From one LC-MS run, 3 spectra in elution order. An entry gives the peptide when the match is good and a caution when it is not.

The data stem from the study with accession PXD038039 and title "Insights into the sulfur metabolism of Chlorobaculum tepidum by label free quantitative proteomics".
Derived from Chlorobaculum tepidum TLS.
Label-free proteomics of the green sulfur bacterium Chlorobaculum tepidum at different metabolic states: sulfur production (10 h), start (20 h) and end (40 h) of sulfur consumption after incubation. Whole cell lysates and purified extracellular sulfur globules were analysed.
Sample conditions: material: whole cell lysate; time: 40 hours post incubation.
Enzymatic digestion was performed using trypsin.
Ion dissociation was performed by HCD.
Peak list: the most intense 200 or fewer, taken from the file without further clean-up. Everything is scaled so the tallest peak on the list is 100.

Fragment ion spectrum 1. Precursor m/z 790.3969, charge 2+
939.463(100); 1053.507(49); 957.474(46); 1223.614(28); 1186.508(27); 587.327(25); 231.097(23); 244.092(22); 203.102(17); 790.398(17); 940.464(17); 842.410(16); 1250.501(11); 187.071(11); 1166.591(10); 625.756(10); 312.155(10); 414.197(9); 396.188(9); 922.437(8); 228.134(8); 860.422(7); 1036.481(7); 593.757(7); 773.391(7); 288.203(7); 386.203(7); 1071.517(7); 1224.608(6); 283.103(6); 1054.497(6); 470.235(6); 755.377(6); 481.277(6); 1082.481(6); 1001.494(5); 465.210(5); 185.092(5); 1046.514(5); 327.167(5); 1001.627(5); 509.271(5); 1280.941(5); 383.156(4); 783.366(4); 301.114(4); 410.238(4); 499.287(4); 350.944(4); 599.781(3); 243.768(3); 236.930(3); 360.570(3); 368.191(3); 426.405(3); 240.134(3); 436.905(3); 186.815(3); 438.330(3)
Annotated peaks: -
Call: not identified
Observed mass: 1578.779 Da

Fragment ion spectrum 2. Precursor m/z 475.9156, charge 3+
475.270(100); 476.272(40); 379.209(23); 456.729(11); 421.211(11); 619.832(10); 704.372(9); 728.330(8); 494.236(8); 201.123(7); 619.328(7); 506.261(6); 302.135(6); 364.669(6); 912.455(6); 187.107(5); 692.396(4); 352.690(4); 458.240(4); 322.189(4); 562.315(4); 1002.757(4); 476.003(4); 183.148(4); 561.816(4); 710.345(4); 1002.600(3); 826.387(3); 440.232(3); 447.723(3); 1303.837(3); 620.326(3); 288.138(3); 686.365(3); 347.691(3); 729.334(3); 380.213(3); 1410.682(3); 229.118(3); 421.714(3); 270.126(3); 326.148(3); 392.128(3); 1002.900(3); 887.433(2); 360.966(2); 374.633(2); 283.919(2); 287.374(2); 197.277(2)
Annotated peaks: 322.189 = y(2)+; 379.209 = y(3)+; 728.330 = y(6)+; 364.669 = y(6)++; 421.211 = y(7)++; 912.455 = y(8)+; 456.729 = y(8)++; 506.261 = y(9)++; 187.107 = b(2)+; 302.135 = b(3)+; 447.723 = y(8)-H2O++; 201.123 = internal-DI-CO; 229.118 = internal-DI; 380.213 = y(3)+ M+1; 421.714 = y(7)++ M+1; 729.334 = y(6)+ M+1
Call: SVDIVALPLDGFR with an aluminium ion in place of three protons (+23.958 Da); the site is not settled
P(correct): 90%
Observed mass: 1424.725 Da

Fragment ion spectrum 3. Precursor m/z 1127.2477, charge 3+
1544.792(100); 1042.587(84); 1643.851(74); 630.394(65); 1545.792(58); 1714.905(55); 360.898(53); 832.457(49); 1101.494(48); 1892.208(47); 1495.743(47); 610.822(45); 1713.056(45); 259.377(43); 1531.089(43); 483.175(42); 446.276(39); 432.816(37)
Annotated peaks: 446.276 = y(4)+; 630.394 = y(6)+; 832.457 = y(8)+; 1042.587 = y(10)+; 1544.792 = y(15)+; 1643.851 = y(16)+; 1714.905 = y(17)+; 1495.743 = y(29)-H2O++; 1545.792 = y(15)+ M+1
Call: LEKDGADIDWILTGHAVGEQTSPISDALALSR as its M+1 isotope
P(correct): 60%
Alternatives: other (prob. 40%)
Observed mass: 3378.721 Da (M+1 peak)